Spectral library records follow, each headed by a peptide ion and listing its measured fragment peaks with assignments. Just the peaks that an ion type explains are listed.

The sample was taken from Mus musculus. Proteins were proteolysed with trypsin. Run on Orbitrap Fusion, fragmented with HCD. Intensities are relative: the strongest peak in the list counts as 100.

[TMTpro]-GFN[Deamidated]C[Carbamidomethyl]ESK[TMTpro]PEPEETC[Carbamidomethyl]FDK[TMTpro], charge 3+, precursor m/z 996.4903
305.217,45[cleaved tag]  362.238,26[b(1)]  451.323,100[y(1)]  509.306,16[b(2)]  566.350,29[y(2)]
624.336,88[b(3)]  716.878,53[b(7)^2]  829.926,55[b(9)^2]  873.450,30[y(4)]  1182.580,24[y(14)^2]
1329.640,69[y(8)]  1555.731,49[y(10)]
Estimated confidence: firm

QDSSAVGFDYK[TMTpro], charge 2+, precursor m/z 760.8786
101.071,8[a(1)]  226.082,7[b(2)-18]  227.067,13[b(2)-17]  244.093,22[b(2)]  305.215,14[cleaved tag]
314.098,8[b(3)-17]  361.137,8[int(DSSA)]  400.148,17[b(4)-18]  401.132,14[b(4)-17]  451.322,47[y(1)]
471.184,24[b(5)-18]  472.168,9[b(5)-17]  489.194,8[b(5)]  614.385,49[y(2)]  729.413,43[y(3)]
751.875,10[p-18^2]  876.481,20[y(4)]  933.503,100[y(5)]  1032.573,34[y(6)]  1103.617,8[y(7)]
Estimated confidence: firm